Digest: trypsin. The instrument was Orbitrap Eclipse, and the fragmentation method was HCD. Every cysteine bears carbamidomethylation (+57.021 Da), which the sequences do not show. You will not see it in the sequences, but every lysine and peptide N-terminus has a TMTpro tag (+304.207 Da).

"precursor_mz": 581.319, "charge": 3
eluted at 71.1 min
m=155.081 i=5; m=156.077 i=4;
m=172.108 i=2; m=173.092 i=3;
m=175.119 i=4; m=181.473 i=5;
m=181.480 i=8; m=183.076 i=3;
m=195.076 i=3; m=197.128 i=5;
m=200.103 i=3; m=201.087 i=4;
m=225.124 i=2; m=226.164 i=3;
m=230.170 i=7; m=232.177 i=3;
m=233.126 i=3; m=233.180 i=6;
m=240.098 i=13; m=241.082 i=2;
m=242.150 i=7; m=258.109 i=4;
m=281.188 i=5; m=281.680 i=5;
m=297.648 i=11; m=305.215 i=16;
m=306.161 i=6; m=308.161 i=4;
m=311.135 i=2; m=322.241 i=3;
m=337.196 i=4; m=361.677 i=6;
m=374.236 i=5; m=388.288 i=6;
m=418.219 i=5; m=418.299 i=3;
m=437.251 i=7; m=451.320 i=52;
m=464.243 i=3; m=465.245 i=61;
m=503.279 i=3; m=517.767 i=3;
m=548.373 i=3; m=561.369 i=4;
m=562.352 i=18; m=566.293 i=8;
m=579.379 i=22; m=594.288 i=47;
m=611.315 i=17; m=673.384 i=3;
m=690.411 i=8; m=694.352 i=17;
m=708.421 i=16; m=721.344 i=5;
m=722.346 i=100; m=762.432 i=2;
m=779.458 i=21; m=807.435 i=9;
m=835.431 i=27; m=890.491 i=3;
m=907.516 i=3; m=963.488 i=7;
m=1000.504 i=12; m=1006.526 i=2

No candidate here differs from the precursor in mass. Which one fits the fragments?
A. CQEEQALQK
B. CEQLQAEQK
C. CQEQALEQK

Choice B (CEQLQAEQK). b and y ions matched in the spectrum: 5 for A, 11 for B and 6 for C.

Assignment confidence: near certain, 99%
Annotated peaks: [(172.108, "int QA-CO"), (173.092, "int AE-CO"), (183.076, "int AE-H2O"), (200.103, "int QA"), (201.087, "int AE"), (226.164, "y1++"), (240.098, "int EQ-H2O"), (242.150, "int QL"), (258.109, "int EQ"), (281.680, "y2-NH3++"), (305.215, "whole tag"), (437.251, "a1"), (451.320, "y1"), (465.245, "b1"), (561.369, "y2-H2O"), (562.352, "y2-NH3"), (566.293, "a2"), (579.379, "y2"), (594.288, "b2"), (690.411, "y3-H2O"), (694.352, "a3"), (708.421, "y3"), (722.346, "b3"), (762.432, "y4-NH3"), (779.458, "y4"), (807.435, "a4"), (835.431, "b4"), (890.491, "y5-NH3"), (907.516, "y5"), (963.488, "b5")]